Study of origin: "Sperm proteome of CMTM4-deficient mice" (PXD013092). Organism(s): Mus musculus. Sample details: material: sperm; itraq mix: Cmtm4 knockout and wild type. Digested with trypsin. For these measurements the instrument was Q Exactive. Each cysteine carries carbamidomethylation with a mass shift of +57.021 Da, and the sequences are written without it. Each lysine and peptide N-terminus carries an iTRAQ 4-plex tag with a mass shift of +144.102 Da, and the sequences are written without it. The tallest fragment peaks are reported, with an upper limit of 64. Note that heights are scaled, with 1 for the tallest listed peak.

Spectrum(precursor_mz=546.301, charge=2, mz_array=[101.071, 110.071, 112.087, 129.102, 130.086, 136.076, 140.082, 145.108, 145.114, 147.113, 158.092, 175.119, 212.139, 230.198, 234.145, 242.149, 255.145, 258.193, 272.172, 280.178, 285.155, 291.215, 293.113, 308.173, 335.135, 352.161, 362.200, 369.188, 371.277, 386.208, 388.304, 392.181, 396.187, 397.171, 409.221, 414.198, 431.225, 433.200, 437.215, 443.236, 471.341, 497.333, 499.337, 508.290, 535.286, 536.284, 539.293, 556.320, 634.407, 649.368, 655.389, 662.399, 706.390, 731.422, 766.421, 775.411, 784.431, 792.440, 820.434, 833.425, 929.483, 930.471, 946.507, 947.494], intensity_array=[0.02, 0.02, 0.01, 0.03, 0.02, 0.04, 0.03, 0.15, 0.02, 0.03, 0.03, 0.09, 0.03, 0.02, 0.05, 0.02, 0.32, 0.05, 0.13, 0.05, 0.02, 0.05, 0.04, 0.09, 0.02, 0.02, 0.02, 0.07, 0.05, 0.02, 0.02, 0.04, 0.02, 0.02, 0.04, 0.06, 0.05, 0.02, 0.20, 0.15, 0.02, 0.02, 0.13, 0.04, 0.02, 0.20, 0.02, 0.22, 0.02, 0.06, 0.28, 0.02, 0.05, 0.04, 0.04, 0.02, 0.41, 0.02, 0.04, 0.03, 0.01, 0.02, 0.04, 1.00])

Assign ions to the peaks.
y1 = 175.119; y2 = 272.172; y4 = 443.236; y5 = 556.320; y6 = 655.389; y7 = 784.431; b1 = 308.173; b2 = 437.215; b3 = 536.284; b4 = 649.368; b5 = 706.390; b6 = 820.434; y1-NH3 = 158.092; y2-NH3 = 255.145; y3-NH3 = 369.188; y5-NH3 = 539.293; y7-H2O = 766.421; a1 = 280.178; a2 = 409.221; a3 = 508.290; a6 = 792.440; int LGN = 285.155; R-NH3 immonium = 112.087; Y immonium = 136.076; whole tag = 145.108

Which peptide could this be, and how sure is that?
YEVLGNPR (99%)

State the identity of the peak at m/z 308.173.
The signal at m/z 308.173 is annotated b1: the first residue (Y), charge 1+.

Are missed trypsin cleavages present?
No.